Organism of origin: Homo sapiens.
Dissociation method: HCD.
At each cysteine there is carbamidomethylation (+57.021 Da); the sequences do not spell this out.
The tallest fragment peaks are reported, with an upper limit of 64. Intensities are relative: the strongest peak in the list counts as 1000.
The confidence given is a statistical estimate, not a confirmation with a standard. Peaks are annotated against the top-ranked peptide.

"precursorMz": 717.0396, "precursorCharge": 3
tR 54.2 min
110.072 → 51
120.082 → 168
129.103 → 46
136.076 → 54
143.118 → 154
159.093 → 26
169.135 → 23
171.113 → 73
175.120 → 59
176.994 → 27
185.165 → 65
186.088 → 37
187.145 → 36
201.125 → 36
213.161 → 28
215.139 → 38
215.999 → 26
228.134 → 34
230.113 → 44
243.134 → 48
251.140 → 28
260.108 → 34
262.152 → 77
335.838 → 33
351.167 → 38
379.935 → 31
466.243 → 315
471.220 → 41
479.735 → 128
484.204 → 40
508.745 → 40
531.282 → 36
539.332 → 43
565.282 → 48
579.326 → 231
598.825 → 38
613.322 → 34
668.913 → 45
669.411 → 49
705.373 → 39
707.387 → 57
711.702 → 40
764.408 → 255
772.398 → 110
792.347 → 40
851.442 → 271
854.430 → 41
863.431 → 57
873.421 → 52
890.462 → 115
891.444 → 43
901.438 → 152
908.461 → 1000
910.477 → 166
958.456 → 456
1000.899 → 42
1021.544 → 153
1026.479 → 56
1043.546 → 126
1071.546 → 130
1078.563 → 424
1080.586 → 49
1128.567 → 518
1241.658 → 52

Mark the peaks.
120.082 → F immonium
143.118 → internal GI-CO
171.113 → internal GI
175.120 → y1+
186.088 → internal GQ
215.139 → internal LE-CO
228.134 → internal GIG
243.134 → internal LE
262.152 → y2+
466.243 → y4+
471.220 → b8-NH3++
479.735 → b8++
531.282 → y11-NH3++
579.326 → y5+
707.387 → y6+
764.408 → y7+
851.442 → y8+
890.462 → y9-H2O+
891.444 → y9-NH3+
901.438 → b7+
908.461 → y9+
1021.544 → y10+
1071.546 → b9+
1078.563 → y11+
1128.567 → b10+
1241.658 → b11+

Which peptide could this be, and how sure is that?
(+43.01)-KERMALEGIGIGSGQLGFSR
Estimated confidence: 90%

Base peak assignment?
It is y9+ at m/z 908.461: the last 9 residues (GSGQLGFSR), charge 1+.

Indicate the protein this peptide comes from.
Epsin-3 (EPN3, Q9H201), residues 151 to 170.

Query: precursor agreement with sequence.
The theoretical value, m/z 717.0443, yields a relative error of -6.5 ppm.